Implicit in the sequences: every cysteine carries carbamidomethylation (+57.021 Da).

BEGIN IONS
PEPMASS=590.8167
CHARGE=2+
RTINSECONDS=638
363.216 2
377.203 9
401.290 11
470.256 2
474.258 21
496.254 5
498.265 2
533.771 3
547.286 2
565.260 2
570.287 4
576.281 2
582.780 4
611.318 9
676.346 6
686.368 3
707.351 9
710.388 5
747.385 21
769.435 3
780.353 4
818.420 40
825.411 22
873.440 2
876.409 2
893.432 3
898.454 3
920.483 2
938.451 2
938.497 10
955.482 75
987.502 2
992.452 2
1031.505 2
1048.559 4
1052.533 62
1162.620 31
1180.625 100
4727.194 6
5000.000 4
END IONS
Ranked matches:
#1 KPHAACDLLR (very strong)
Mods: only the fixed ones; Elemental formula: C50H85N17O14S; Precursor mass error: +0.5 ppm; Explained intensity: 65%; Measured neutral mass: 1179.619 Da; Order not fixed by the main ion series: C6-D7, L9-R10
Explained peaks:
363.216 b3+
401.290 y3+
676.346 y5+
747.385 y6+
780.353 b7+
818.420 y7+
876.409 b8-NH3+
893.432 b8+
938.451 y8-NH3+
955.482 y8+
1052.533 y9+
1180.625 prec+

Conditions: The sample was taken from Adineta vaga. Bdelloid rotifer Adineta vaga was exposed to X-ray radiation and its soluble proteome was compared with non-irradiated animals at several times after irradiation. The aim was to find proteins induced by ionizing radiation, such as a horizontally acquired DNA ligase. Sample conditions: material: whole animal soluble protein extract. The digest was prepared with trypsin. The instrument used was timsTOF Pro.